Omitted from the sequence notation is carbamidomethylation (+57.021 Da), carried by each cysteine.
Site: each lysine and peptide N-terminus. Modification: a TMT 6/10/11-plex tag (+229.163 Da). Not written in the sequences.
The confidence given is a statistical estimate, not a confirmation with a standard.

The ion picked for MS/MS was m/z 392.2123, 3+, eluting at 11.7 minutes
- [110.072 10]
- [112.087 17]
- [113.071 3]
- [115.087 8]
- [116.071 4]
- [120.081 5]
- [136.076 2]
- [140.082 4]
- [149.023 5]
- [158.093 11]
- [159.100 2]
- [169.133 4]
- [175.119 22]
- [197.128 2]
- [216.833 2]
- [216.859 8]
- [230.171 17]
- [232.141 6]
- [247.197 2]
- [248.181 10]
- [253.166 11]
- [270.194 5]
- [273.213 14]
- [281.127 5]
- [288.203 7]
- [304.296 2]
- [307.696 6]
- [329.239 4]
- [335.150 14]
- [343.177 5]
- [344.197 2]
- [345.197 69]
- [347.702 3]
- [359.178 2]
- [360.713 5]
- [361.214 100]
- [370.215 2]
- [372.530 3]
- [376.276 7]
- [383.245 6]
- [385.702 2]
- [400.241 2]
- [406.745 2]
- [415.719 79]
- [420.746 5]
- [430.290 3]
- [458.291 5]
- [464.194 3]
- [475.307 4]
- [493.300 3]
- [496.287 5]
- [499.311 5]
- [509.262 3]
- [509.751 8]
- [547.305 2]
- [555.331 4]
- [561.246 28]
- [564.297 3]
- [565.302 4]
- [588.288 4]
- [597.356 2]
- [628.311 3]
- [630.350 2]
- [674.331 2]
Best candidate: DIRPECR (firm)
Elemental formula: C45[13C]4H84N15[15N]O15S
Mass error: +2.0 ppm
Intensity explained: 49%
Cleavages seen: 6 of 6
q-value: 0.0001
Source protein: Nuclear factor 1 (Nfic, A0A8I5Y8C6)
Location: 155-161
Organism: Rattus norvegicus
Marked peaks:
* 175.119 = y1
* 335.150 = y2
* 464.194 = y3
* 561.246 = y4
* 281.127 = y4^2
* 359.178 = y5^2
* 415.719 = y6^2
* 345.197 = b1
* 307.696 = b3^2
* 420.746 = b5^2
* 158.093 = y1-NH3
* 597.356 = b3-NH3
* 430.290 = a2
* 270.194 = internal-IR
* 496.287 = internal-IRPE
* 112.087 = Imm-R-NH3
* 230.171 = intact tag

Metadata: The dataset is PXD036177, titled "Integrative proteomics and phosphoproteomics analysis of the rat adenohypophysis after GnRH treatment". Sample source (organism): Rattus norvegicus. The sample: material: adenohypophysis; multiplexed conditions: negative control and GnRH (gonadorelin) treated. The proteins were cleaved with trypsin. Instrument and fragmentation method: Q Exactive HF, HCD.